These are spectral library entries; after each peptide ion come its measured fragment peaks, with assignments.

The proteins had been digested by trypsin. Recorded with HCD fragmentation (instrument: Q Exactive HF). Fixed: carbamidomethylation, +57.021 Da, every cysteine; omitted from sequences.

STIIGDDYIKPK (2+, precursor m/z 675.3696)
110.07;11, 116.07;9,
129.07;9, 129.10;40 (y1-H2O),
130.09;11 (y1-NH3), 133.06;29,
136.08;38 (immonium Y), 143.08;14,
147.10;12, 147.11;16 (y1),
161.09;24 (a2), 171.08;24 (b2-H2O),
171.15;15, 185.17;48,
187.14;9 (internal TI-CO), 189.09;41 (b2),
199.18;32 (internal II-CO), 201.12;11,
213.16;17, 215.14;13 (internal TI),
227.18;12 (internal II), 242.19;11 (internal IK),
244.17;26 (y2), 256.17;13,
283.14;10, 284.16;100 (b3-H2O),
288.08;11 (internal GDD), 302.17;36 (b3),
327.20;12, 372.26;21 (y3),
423.15;9, 451.15;23 (internal GDDY),
536.23;17, 564.23;30,
629.33;9, 648.40;9 (y5),
677.31;11, 935.48;68 (y8),
936.65;9, 1048.56;38 (y9)
Conf.: 0.99

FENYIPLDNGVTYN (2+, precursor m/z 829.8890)
120.08;72 (immonium F), 133.06;47 (y1),
136.08;100 (immonium Y), 183.15;14 (internal IP-CO),
201.12;7 (internal VT), 211.14;9 (internal IP),
233.09;13, 237.12;48 (internal TY-CO),
244.09;12 (internal EN), 249.12;17 (a2),
250.12;36, 265.12;28 (internal TY),
277.12;48 (b2), 278.11;25 (y2-H2O),
279.10;14 (y2-NH3), 296.12;24 (y2),
326.17;30 (internal PLD), 340.17;9,
386.16;9 (internal DNGV), 391.16;71 (b3),
391.20;11 (internal NYI), 397.17;13 (y3),
407.16;13 (internal ENY), 440.21;14 (internal PLDN),
480.21;16, 497.24;18 (internal PLDNG),
526.23;38 (a4), 551.29;11,
554.22;42 (b4), 568.31;27,
579.28;11, 596.30;23 (internal PLDNGV),
622.29;17, 667.31;12 (b5),
679.34;18, 680.33;16,
697.35;11, 975.44;13 (b8-NH3),
992.47;38 (b8), 993.46;18
Conf.: 0.99

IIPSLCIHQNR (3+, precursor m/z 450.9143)
110.07;20 (immonium H), 120.08;23,
129.10;33, 133.04;11 (immonium C(cam)),
136.08;15, 143.12;19,
147.11;12, 157.10;42 (internal PS-CO),
157.13;31, 167.08;20 (internal PS-H2O),
173.13;57 (internal SL-CO), 175.12;37 (y1),
185.09;36 (internal PS), 185.13;15,
185.16;15, 197.13;29,
199.18;100 (a2), 201.12;16 (internal SL),
215.14;16, 227.18;14 (b2),
235.12;18, 277.64;12 (y4++),
280.17;12, 288.20;43,
289.16;13 (y2), 375.53;32 (y9+++),
391.19;14, 397.23;18,
414.20;19 (y6++), 417.22;19 (y3),
458.21;12 (internal PSLC), 470.74;11 (y7++),
514.26;32 (y8++), 554.28;64 (y4),
562.78;16 (y9++), 667.37;28 (y5),
717.39;31, 827.39;36 (y6),
940.47;16 (y7), 1027.51;25 (y8)
Conf.: 0.99

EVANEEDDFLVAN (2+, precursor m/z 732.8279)
120.08;32 (immonium F), 133.06;100 (y1),
143.12;6 (internal VA-CO), 171.11;9 (internal VA),
183.11;4, 186.09;7 (y2-H2O),
187.07;49 (y2-NH3), 201.12;13 (a2),
204.10;68 (y2), 213.16;3 (internal LV),
229.12;7 (b2), 244.09;6 (internal NE),
286.14;3 (y3-NH3), 303.17;5 (y3),
315.13;5 (internal ANE), 373.13;3 (internal NEE),
378.13;4 (internal DDF), 489.15;3,
525.23;8 (b5-H2O), 526.22;4 (b5-NH3),
543.24;4 (b5), 603.19;4,
618.20;3, 654.27;3 (b6-H2O),
672.29;3 (b6), 674.22;4,
750.26;3, 821.29;3,
862.48;3, 867.29;3,
884.32;5 (b8-H2O), 885.31;5 (b8-NH3),
902.34;16 (b8), 1014.37;3,
1021.41;3 (a9), 1031.38;5,
1032.38;9 (b9-NH3), 1033.40;3,
1049.41;19 (b9), 1162.49;6 (b10)
Conf.: 0.99